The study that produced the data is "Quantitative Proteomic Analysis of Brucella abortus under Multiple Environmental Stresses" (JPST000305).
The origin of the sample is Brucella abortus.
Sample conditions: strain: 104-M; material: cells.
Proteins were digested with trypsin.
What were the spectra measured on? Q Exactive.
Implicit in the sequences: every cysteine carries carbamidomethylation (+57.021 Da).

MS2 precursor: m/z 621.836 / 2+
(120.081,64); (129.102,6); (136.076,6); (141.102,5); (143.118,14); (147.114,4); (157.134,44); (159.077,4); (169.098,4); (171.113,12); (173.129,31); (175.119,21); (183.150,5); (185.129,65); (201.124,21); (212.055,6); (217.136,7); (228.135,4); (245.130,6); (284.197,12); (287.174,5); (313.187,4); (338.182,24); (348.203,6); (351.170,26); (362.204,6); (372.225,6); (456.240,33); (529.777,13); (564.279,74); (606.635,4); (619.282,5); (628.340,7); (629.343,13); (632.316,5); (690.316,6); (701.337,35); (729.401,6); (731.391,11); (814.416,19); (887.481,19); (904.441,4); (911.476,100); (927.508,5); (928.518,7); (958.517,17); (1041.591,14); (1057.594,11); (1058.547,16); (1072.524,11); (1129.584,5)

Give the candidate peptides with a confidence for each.
IAFPLHPEYR, 0.99

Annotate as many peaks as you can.
120.081 = imm F; 136.076 = imm Y; 157.134 = a2; 175.119 = y1; 185.129 = b2; 217.136 = int(FP-CO); 245.130 = int(FP); 338.182 = y2; 348.203 = int(PLH); 351.170 = y5++; 456.240 = y7++; 529.777 = y8++; 564.279 = y4; 701.337 = y5; 814.416 = y6; 887.481 = b8-H2O; 911.476 = y7; 1058.547 = y8; 1129.584 = y9
Probably co-isolated: AIVAGVVEDQLK/2 at m/z 621.36, with 147.114 = y1; 284.197 = b3; 731.391 = y6; 958.517 = y9; 1057.594 = y10